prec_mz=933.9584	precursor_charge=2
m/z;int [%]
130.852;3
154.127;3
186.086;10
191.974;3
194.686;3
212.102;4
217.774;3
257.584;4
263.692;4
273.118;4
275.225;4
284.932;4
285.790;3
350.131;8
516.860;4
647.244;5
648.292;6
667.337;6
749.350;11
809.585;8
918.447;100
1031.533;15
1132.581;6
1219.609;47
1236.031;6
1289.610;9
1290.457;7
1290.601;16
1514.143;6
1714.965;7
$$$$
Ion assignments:
mz,ion
918.447,y9
1031.533,y10 +L
1132.581,y11 +T
1219.609,y12 +S
186.086,b2 +GQ
273.118,b3 +S
648.292,b6 +FDI
350.131,SFD internal
Peptide call: GQSFDISTLPTQSSSSPK
P(correct): 0.90
Other candidates: nothing close
Mods: none; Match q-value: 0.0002; Neutral mass: 1865.902 Da

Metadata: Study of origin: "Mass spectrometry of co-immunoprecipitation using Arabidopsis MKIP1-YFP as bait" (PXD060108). The specimen is from Arabidopsis thaliana. Experimental condition: strain: Col-0; extract: anti-YFP co-immunoprecipitate. For digestion, trypsin was used. Instrument used: Q Exactive. Peaks come from MaxQuant's processed lists, in which most multiply charged fragments are given as 1+.